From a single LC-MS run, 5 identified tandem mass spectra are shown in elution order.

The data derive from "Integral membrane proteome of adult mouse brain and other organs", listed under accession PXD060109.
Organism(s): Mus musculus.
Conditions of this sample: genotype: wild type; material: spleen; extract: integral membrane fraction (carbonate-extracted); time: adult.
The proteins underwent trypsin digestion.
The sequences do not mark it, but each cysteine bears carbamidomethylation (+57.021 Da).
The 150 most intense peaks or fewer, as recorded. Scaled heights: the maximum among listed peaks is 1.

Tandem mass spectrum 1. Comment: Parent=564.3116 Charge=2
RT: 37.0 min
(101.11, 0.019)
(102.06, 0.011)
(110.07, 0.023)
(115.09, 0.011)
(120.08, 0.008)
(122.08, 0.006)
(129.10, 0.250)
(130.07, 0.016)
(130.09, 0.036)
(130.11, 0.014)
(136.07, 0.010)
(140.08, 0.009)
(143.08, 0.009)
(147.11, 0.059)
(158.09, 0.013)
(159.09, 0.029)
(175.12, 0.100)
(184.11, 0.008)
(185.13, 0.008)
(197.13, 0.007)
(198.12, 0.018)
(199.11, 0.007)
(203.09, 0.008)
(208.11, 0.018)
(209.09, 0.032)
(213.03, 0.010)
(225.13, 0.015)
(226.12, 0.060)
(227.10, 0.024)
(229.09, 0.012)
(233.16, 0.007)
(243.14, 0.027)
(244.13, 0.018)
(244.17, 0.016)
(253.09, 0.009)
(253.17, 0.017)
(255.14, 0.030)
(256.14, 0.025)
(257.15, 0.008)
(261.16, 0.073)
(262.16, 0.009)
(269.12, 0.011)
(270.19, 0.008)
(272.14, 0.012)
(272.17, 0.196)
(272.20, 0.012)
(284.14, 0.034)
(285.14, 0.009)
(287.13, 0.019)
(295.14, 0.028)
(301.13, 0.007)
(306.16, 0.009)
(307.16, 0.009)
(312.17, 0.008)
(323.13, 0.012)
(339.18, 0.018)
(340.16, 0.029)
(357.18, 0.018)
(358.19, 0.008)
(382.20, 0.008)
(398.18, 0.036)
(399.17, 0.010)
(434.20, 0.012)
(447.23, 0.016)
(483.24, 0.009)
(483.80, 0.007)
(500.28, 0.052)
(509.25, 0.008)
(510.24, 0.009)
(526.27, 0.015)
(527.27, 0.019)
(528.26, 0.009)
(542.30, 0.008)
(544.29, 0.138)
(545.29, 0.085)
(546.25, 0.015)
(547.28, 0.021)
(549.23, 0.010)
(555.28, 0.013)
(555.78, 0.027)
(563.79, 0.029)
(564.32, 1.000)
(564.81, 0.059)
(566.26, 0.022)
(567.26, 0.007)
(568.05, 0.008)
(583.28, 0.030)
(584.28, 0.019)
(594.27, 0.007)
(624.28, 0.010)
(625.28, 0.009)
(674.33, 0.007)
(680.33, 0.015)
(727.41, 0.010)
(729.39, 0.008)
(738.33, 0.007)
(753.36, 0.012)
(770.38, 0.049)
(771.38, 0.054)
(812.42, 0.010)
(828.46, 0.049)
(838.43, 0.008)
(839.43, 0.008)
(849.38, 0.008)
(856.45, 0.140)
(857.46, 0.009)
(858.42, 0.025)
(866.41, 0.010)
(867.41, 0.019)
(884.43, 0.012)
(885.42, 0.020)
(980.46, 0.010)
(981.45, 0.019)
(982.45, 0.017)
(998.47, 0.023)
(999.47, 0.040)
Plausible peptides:
- LRELNTEPR (prob. 95%)
Theoretical neutral mass: 1126.6095 Da
Protein match: Stabilin-2 (Stab2, Q8R4U0)
Species: Mus musculus
Measured neutral mass: 1126.609 Da
Order not fixed by the main ion series: L1-R2, L4-T6
Ions assigned:
- y1, 175.12
- y2, 272.17
- y6, 729.39
- y7, 858.42
- b2, 270.19
- b6, 727.41
- b7, 856.45
- y1-NH3, 158.09
- y2-NH3, 255.14
- b2-NH3, 253.17
- b3-NH3, 382.20
- b7-NH3, 839.43
- a7, 828.46
- prec++, 564.32
- imm(E), 102.06
- prec++ isotope, 564.81
- b7 isotope, 857.46
Likely interfering peptide: KNNPEPWNK (2+), giving y1 147.11, b2 243.14, y2 261.16, b3 357.18, y3 447.23, y4 544.29, b5 583.28, b6 680.33, y6 770.38, b7 866.41, y8 998.47

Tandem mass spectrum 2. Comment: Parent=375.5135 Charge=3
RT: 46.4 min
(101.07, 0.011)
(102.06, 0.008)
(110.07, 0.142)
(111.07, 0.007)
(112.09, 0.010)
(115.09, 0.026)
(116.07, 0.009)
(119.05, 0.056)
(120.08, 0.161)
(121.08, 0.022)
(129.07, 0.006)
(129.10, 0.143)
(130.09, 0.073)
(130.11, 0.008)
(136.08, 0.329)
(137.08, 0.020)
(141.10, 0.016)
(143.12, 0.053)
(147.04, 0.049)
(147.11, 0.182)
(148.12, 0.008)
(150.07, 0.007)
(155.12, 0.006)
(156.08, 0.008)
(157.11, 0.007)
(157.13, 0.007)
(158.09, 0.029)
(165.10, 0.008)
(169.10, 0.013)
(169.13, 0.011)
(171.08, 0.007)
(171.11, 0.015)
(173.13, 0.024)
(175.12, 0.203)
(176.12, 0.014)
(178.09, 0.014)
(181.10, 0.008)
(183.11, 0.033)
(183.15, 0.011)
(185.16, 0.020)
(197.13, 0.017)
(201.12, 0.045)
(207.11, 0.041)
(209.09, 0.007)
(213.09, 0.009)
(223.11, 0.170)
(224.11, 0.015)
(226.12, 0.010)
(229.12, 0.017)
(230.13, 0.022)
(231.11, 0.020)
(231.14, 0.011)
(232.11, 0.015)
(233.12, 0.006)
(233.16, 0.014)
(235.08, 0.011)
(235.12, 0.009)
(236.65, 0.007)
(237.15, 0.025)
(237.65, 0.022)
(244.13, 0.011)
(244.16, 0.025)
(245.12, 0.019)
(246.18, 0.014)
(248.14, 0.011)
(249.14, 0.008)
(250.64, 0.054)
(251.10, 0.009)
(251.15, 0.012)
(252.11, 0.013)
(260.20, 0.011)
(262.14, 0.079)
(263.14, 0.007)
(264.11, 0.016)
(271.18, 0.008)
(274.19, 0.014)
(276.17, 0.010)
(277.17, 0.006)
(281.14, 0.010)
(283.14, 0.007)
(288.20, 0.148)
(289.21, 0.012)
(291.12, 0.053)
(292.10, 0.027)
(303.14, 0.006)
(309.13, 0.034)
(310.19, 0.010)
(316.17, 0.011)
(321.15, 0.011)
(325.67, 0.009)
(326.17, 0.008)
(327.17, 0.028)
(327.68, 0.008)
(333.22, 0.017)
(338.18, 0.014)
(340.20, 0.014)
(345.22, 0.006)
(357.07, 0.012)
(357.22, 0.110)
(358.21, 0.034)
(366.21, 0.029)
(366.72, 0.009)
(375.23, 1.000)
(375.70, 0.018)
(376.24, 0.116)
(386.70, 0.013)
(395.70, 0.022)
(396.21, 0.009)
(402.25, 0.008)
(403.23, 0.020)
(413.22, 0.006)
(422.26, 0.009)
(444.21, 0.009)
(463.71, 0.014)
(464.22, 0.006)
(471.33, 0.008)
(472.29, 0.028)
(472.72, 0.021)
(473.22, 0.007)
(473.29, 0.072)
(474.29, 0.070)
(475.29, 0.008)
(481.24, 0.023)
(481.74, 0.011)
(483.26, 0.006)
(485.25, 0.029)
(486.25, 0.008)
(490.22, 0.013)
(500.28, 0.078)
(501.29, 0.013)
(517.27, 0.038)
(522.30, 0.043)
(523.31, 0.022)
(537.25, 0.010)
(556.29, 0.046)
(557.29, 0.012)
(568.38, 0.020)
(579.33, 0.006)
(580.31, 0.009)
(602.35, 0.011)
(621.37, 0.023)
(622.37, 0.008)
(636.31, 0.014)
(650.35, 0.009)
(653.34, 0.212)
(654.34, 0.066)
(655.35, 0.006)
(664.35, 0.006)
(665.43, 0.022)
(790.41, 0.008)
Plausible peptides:
- YGNHPAFYR (prob. 99%)
Theoretical neutral mass: 1123.5199 Da
Protein match: Glycoprotein endo-alpha-1,2-mannosidase (Manea, Q6NXH2)
Species: Mus musculus
Measured neutral mass: 1123.519 Da
Order not fixed by the main ion series: G2-N3
Ions assigned:
- y1, 175.12
- y2, 338.18
- y3, 485.25
- y4, 556.29
- y5, 653.34
- y5++, 327.17
- y6++, 395.70
- y8++, 481.24
- y1-H2O, 157.11
- y1-NH3, 158.09
- y2-NH3, 321.15
- y5-NH3, 636.31
- y7-NH3++, 444.21
- y8-NH3++, 472.72
- int GNH, 309.13
- int PAF, 316.17
- imm(H), 110.07
- imm(R-NH3), 112.09
- imm(F), 120.08
- imm(Y), 136.08
- imm(H) isotope, 111.07
- imm(F) isotope, 121.08
- imm(Y) isotope, 137.08
- y1 isotope, 176.12
- y5++ isotope, 327.68
- y6++ isotope, 396.21
- y8-NH3++ isotope, 473.22
- y8++ isotope, 481.74
- y3 isotope, 486.25
- y4 isotope, 557.29
- y5 isotope, 654.34
- y5 2nd isotope, 655.35

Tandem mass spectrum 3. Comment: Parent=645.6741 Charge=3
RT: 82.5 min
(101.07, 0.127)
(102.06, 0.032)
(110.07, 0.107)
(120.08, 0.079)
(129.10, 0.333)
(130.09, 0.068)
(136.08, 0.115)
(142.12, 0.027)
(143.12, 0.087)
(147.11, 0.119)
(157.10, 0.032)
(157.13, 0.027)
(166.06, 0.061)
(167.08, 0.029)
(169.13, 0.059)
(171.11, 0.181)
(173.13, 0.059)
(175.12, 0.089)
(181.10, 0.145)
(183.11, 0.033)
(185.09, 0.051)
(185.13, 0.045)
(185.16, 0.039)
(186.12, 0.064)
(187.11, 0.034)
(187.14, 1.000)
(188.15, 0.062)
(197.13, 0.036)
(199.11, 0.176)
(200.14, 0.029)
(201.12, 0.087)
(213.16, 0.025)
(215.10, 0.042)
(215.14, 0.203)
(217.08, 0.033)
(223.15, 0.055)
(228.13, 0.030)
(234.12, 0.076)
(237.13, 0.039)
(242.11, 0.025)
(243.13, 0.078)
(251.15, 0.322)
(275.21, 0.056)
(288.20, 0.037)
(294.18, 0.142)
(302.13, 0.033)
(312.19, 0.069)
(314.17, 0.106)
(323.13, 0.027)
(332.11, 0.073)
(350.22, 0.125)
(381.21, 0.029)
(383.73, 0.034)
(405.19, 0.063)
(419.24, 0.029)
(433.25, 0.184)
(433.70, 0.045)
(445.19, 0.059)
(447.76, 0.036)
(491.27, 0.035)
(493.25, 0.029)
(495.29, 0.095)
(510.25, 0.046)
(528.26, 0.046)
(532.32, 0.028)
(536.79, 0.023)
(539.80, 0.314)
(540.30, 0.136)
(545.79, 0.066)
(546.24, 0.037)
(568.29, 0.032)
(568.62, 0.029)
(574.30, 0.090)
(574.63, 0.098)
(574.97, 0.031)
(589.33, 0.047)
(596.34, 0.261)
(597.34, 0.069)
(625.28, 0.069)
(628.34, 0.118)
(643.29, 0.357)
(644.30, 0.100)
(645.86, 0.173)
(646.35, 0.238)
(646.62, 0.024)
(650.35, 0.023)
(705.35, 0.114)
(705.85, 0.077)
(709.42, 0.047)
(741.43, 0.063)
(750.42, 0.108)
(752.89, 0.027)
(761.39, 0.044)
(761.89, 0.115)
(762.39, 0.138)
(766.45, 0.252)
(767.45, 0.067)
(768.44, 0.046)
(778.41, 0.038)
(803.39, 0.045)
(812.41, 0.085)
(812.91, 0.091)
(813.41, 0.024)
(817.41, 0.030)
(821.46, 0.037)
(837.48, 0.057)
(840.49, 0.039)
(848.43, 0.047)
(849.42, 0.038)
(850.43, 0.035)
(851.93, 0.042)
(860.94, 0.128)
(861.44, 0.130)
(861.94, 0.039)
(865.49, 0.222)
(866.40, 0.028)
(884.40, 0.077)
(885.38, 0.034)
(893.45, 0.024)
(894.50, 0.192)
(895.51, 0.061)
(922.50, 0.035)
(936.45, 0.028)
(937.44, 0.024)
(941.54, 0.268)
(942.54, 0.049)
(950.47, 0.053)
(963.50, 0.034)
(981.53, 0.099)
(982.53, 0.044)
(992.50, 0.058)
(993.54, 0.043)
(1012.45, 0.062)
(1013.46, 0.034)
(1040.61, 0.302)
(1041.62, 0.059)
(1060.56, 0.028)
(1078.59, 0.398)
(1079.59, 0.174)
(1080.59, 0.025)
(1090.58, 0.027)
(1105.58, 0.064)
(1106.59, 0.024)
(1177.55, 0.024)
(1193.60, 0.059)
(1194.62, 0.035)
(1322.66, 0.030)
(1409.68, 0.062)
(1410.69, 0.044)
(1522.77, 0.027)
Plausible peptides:
- TLPTLSEDPSGAGITGYKK (prob. 99%)
Theoretical neutral mass: 1933.9997 Da
Protein match: Transient receptor potential cation channel subfamily V member 2 (Trpv2, Q9WTR1)
Species: Mus musculus
Measured neutral mass: 1934.000 Da
Order not fixed by the main ion series: T1-L2, G16-Y17
Ions assigned:
- y1, 147.11
- y2, 275.21
- y4, 495.29
- y5, 596.34
- y6, 709.42
- y7, 766.45
- y7++, 383.73
- y8, 837.48
- y8++, 419.24
- y9, 894.50
- y9++, 447.76
- y10, 981.53
- y10++, 491.27
- y11, 1078.59
- y11++, 539.80
- y12, 1193.60
- y13, 1322.66
- y14, 1409.68
- y14++, 705.35
- y15, 1522.77
- y15++, 761.89
- y16++, 812.41
- y17++, 860.94
- y17+++, 574.30
- b2, 215.14
- b3, 312.19
- y1-H2O, 129.10
- y1-NH3, 130.09
- y11-H2O, 1060.56
- y15-H2O++, 752.89
- y17-H2O++, 851.93
- b2-H2O, 197.13
- b3-H2O, 294.18
- b9-H2O, 936.45
- a2, 187.14
- int GI-CO, 143.12
- int PS-CO, 157.10
- int PS-H2O, 167.08
- int GI, 171.11
- int LS-CO, 173.13
- int PT-H2O, 181.10
- int LS-H2O, 183.11
- int PS, 185.09
- int PT, 199.11
- int LS, 201.12
- int SE, 217.08
- int PSG, 242.11
- int SED, 332.11
- int LSED, 445.19
- int PTLSE, 528.26
- int PTLSED, 643.29
- imm(E), 102.06
- imm(Y), 136.08
- a2 isotope, 188.15
- y11++ isotope, 540.30
- y17+++ isotope, 574.63
- y17+++ 2nd isotope, 574.97
- y5 isotope, 597.34
- int PTLSED isotope, 644.30
- y14++ isotope, 705.85
- y15++ isotope, 762.39
- y7 isotope, 767.45
- y16++ isotope, 812.91
- y17++ isotope, 861.44
- y17++ 2nd isotope, 861.94
- y9 isotope, 895.51
- y10 isotope, 982.53
- y11 isotope, 1079.59
- y11 2nd isotope, 1080.59
- y12 isotope, 1194.62
- y14 isotope, 1410.69
Likely interfering peptide: LHVTVLPNELR (2+), giving y1 175.12, b2 251.15, y2 288.20, b3 350.22, y5 628.34, y7 840.49, y8 941.54, y9 1040.61

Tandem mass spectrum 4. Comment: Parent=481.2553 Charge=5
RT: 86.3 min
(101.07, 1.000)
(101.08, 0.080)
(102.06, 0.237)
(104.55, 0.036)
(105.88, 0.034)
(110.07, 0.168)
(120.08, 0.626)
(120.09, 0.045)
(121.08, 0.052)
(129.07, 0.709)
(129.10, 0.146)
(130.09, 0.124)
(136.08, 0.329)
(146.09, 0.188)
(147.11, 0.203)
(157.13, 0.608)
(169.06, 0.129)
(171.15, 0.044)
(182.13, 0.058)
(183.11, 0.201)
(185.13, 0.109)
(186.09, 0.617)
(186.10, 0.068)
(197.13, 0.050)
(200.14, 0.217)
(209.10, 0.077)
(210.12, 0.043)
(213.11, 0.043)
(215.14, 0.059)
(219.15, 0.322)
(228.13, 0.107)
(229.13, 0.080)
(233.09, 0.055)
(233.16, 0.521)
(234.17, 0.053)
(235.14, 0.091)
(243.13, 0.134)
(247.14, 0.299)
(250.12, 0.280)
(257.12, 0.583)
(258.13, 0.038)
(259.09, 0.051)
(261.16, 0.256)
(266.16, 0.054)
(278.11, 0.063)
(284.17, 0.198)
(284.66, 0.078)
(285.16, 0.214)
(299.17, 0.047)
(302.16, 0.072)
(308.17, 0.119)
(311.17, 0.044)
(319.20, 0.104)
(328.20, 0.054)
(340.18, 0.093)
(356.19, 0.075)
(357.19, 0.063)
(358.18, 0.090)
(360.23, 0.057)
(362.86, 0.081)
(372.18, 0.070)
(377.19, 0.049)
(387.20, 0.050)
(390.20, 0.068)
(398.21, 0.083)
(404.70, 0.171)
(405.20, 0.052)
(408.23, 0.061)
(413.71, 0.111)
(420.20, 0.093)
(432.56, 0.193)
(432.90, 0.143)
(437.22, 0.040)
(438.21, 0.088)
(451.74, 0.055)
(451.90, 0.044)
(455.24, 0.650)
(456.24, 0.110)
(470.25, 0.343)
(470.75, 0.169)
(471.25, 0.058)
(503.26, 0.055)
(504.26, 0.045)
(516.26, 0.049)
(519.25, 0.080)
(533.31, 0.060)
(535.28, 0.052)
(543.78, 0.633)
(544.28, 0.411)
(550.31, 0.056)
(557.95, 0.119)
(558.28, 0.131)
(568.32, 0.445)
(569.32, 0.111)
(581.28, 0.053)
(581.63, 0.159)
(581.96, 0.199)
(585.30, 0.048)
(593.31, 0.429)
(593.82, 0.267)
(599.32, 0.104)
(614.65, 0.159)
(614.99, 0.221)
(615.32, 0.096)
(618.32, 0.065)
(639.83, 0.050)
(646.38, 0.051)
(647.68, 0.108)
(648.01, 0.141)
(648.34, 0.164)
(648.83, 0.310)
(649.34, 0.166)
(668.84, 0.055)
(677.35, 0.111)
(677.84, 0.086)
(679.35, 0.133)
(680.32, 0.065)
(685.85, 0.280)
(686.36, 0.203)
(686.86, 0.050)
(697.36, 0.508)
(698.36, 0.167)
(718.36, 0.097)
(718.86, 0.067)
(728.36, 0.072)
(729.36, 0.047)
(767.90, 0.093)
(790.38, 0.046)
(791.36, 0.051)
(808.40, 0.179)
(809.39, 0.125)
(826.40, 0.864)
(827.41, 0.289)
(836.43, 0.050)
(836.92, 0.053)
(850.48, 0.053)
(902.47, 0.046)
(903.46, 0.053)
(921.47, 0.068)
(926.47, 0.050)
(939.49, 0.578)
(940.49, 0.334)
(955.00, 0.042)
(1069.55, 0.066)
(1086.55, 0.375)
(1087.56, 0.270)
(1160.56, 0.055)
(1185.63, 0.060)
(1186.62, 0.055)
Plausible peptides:
- AINYVVAHVFKEESGARPDATK (prob. 99%)
Theoretical neutral mass: 2401.2390 Da
Protein match: Integrin alpha-L (Itgal, P24063)
Species: Mus musculus
Measured neutral mass: 2401.240 Da
Order not fixed by the main ion series: A1-I2, F10-K11, S14-D19, A20-T21
Ions assigned:
- y1, 147.11
- y3, 319.20
- y9, 902.47
- y9++, 451.74
- y10++, 516.26
- y11, 1160.56
- y13++, 718.36
- y14++, 767.90
- y15++, 836.43
- y15+++, 557.95
- y16+++, 581.63
- y17++, 921.47
- y17+++, 614.65
- y18+++, 647.68
- b2, 185.13
- b3, 299.17
- y1-H2O, 129.10
- y1-NH3, 130.09
- y4-NH3++, 209.10
- b20-NH3++, 1069.55
- a2, 157.13
- imm(E), 102.06
- imm(H), 110.07
- imm(F), 120.08
- imm(Y), 136.08
- imm(F) isotope, 121.08
- y15+++ isotope, 558.28
- y16+++ isotope, 581.96
- y17+++ isotope, 614.99
- y18+++ isotope, 648.01
- y13++ isotope, 718.86
- y15++ isotope, 836.92

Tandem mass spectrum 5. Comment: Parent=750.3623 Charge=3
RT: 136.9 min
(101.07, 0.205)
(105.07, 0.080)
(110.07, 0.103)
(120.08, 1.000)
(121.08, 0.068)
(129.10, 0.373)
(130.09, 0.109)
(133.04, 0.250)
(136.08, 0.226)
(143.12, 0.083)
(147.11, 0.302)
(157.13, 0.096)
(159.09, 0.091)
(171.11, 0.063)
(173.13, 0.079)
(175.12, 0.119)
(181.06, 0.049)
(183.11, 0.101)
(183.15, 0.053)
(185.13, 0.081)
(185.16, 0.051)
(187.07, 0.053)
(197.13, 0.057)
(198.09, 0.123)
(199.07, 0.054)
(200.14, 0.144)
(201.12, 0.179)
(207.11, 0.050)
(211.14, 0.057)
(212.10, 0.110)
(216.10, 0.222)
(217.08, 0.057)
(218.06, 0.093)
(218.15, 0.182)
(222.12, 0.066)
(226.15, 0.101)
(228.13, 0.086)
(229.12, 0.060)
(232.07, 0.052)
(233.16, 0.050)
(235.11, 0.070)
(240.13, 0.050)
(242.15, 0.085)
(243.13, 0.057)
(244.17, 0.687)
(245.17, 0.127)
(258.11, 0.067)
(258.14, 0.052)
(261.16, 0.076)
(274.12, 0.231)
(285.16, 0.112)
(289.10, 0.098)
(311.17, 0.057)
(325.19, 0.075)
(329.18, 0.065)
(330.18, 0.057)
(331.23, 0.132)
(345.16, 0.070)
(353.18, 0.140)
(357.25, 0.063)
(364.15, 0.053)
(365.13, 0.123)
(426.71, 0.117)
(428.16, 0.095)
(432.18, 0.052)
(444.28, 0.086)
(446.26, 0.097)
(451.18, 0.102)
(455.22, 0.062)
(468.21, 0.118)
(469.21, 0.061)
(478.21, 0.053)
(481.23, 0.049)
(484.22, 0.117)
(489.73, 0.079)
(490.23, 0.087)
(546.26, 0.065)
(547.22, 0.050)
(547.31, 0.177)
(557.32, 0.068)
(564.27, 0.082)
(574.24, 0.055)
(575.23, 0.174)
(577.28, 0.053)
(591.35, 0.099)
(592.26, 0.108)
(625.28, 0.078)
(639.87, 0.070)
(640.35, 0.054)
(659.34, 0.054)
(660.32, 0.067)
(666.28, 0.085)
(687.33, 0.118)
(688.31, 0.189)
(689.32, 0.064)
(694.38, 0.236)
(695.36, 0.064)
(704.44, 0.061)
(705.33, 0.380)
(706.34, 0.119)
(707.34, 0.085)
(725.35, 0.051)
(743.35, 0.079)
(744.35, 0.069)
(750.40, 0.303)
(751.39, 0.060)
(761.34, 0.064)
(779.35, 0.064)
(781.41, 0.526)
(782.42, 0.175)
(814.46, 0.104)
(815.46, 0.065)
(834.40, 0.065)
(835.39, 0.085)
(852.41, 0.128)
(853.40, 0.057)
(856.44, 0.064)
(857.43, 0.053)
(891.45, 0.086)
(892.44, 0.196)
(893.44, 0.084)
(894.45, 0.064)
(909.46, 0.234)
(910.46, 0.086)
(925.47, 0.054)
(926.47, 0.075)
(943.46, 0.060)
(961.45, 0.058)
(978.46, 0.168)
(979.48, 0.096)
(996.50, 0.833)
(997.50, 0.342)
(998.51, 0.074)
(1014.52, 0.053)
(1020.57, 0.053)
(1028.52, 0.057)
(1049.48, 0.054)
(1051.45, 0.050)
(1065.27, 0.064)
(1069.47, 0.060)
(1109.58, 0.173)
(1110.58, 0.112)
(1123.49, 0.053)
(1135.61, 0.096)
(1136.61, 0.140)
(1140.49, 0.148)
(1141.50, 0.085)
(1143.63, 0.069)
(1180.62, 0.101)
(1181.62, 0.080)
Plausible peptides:
- QVGCFLFGCAISQSFTDIAK (prob. 99%)
Theoretical neutral mass: 2248.0657 Da
Protein match: Phospholipid phosphatase 3 (Plpp3, Q99JY8)
Species: Mus musculus
Measured neutral mass: 2248.065 Da
Order not fixed by the main ion series: Q1-V2, C4-F5, G8-C9
Ions assigned:
- y1, 147.11
- y2, 218.15
- y3, 331.23
- y4, 446.26
- y5, 547.31
- y6, 694.38
- y7, 781.41
- y8, 909.46
- y9, 996.50
- y10, 1109.58
- y11, 1180.62
- b2, 228.13
- b3, 285.16
- b5, 592.26
- b6, 705.33
- b7, 852.41
- b9, 1069.47
- b10, 1140.49
- y1-H2O, 129.10
- y1-NH3, 130.09
- y2-NH3, 201.12
- y8-H2O, 891.45
- y8-NH3, 892.44
- b4-NH3, 428.16
- b5-H2O, 574.24
- b5-NH3, 575.23
- b6-H2O, 687.33
- b6-NH3, 688.31
- b7-H2O, 834.40
- b7-NH3, 835.39
- b9-H2O, 1051.45
- a1, 101.07
- a2, 200.14
- int AI-CO, 157.13
- int AI, 185.13
- int SQ-H2O, 198.09
- int TD-H2O, 199.07
- int SF-CO, 207.11
- int SQ, 216.10
- int TD, 217.08
- int GC, 218.06
- int DI, 229.12
- int CA, 232.07
- int FL-CO, 233.16
- int SF, 235.11
- int FL, 261.16
- int GCA, 289.10
- int ISQ-H2O, 311.17
- int ISQ, 329.18
- int CAI, 345.16
- int FTD, 364.15
- int GCF, 365.13
- int SFTD, 451.18
- int GCFL, 478.21
- imm(F), 120.08
- imm(C(cam)), 133.04
- imm(F) isotope, 121.08
- b6-NH3 isotope, 689.32
- b6 isotope, 706.34
- y7 isotope, 782.42
- b7 isotope, 853.40
- y8-NH3 isotope, 893.44
- y8-NH3 2nd isotope, 894.45
- y8 isotope, 910.46
- y9 isotope, 997.50
- y9 2nd isotope, 998.51
- y10 isotope, 1110.58
- b10 isotope, 1141.50
- y11 isotope, 1181.62